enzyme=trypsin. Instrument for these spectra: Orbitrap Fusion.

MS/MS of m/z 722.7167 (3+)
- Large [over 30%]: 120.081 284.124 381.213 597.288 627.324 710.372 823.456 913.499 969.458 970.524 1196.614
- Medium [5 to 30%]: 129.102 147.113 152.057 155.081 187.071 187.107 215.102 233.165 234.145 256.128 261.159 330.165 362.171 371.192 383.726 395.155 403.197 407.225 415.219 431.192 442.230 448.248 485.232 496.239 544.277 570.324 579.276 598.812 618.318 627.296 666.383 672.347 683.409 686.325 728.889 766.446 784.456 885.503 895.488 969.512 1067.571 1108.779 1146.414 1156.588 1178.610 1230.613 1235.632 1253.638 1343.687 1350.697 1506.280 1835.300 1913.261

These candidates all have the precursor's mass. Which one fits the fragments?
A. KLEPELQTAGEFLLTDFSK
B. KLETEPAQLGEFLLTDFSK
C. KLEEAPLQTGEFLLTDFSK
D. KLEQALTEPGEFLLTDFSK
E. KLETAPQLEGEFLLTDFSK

D; KLEQALTEPGEFLLTDFSK.

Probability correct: 99%
What each peak is:
* 147.113 = y1+ +K
* 234.145 = y2+ +S
* 381.213 = y3+ +F
* 496.239 = y4+ +D
* 597.288 = y5+ +T
* 710.372 = y6+ +L
* 823.456 = y7+ +L
* 970.524 = y8+ +F
* 1156.588 = y10+ +GE
* 1253.638 = y11+ +P
* 627.324 = y11++
* 570.324 = b5+
* 683.409 = b6+ +L
* 784.456 = b7+ +T
* 913.499 = b8+ +E
* 1067.571 = b10+ +PG
* 1196.614 = b11+ +E
* 598.812 = b11++
* 1343.687 = b12+ +F
* 672.347 = b12++
* 728.889 = b13++ +L
* 129.102 = y1-H2O+
* 579.276 = y5-H2O+
* 1235.632 = y11-H2O+
* 618.318 = y11-H2O++
* 666.383 = b6-NH3+
* 766.446 = b7-H2O+
* 383.726 = b7-H2O++
* 895.488 = b8-H2O+
* 448.248 = b8-H2O++
* 1178.610 = b11-H2O+
* 885.503 = a8+
* 155.081 = int(PG)
* 187.071 = int(GE)
* 233.165 = int(FL-CO)
* 261.159 = int(FL)
* 284.124 = int(EPG)
* 330.165 = int(LTD)
* 371.192 = int(LEQ)
* 415.219 = int(ALTE)
* 431.192 = int(PGEF)
* 442.230 = int(LEQA)
* 544.277 = int(PGEFL)
* 120.081 = imm(F)